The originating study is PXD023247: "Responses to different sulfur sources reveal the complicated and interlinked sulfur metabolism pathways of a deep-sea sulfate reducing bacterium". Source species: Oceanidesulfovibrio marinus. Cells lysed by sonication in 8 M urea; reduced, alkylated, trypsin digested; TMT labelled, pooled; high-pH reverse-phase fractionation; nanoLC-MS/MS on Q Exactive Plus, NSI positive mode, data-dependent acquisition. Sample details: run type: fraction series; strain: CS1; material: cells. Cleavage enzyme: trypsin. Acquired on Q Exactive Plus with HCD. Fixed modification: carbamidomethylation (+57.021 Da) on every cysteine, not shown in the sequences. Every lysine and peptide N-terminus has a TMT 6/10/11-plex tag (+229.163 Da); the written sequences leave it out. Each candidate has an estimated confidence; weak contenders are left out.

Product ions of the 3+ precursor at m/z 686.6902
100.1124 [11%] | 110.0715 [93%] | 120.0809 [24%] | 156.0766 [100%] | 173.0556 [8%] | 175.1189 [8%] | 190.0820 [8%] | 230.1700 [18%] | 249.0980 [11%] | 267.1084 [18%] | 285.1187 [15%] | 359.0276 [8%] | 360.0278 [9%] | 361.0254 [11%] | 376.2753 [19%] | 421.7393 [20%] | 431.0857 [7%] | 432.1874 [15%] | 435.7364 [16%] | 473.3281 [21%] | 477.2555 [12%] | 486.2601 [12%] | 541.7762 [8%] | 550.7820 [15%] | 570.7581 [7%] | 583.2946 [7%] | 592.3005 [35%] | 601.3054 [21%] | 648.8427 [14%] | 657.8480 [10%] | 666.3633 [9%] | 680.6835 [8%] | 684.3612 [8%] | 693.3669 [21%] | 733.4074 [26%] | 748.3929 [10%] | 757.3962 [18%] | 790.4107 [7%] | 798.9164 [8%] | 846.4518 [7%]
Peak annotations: 110.0715 immonium H, 120.0809 immonium F, 156.0766 y1, 230.1700 intact tag, 267.1084 y2-H2O, 285.1187 y2, 432.1874 y3, 435.7364 b5^2, 477.2555 b6-H2O^2, 486.2601 b6^2, 541.7762 b7-H2O^2, 550.7820 b7^2, 592.3005 b8-H2O^2, 601.3054 b8^2, 648.8427 b9-H2O^2, 657.8480 b9^2, 680.6835 p-H2O^3, 684.3612 b10-H2O^2, 693.3669 b10^2, 733.4074 b4, 748.3929 b11-H2O^2, 757.3962 b11^2
Candidates: {"FLQDHTETIAQIFEH": "99%"}
Modified residues: only the fixed ones | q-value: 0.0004 | Organism: Oceanidesulfovibrio marinus | Measured neutral mass: 2057.049 Da | Peptide ends: one end was not made by the enzyme